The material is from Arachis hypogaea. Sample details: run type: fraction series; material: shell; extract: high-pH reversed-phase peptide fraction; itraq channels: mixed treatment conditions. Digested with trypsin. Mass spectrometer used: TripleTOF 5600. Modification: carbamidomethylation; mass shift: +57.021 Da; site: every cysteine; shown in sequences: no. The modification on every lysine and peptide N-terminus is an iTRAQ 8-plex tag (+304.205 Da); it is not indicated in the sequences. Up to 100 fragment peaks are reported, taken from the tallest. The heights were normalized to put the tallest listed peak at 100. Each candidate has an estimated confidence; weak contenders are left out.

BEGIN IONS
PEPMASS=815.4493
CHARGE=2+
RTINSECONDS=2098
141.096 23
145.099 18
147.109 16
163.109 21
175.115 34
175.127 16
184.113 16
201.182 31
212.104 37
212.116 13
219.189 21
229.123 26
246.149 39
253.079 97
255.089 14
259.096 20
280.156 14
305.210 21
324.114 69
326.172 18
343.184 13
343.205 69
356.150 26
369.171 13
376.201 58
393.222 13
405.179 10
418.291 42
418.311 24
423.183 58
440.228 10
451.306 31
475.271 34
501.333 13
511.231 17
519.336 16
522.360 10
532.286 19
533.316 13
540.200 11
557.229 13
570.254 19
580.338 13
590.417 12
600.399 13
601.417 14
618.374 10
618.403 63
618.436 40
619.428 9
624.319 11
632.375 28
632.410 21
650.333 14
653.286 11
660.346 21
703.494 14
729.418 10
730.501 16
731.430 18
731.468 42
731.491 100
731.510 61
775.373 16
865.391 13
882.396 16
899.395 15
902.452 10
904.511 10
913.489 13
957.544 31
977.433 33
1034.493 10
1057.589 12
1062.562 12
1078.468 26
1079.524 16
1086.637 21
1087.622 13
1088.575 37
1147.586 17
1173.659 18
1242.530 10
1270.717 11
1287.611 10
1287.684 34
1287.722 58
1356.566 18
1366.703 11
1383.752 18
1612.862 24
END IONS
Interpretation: LTVIPEESNPNI
Probability correct: 99%
Could also be: none close
Mods: only the fixed ones
Calculated mass: 1628.8928 Da
Precursor error: -5.4 ppm
Protein: PDZ domain-containing protein (Ahy_A06g027384, A0A445CNG7)
Neutral mass: 1628.884 Da
Marked peaks: 229.123 [y2-17], 246.149 [y2], 305.210 [whole tag], 326.172 [y3-17], 418.291 [b1], 501.333 [b2-18], 519.336 [b2], 590.417 [a3], 600.399 [b3-18], 618.403 [b3], 703.494 [a4], 731.491 [b4], 882.396 [y8-17], 899.395 [y8], 1086.637 [b7], 1173.659 [b8], 1287.722 [b9]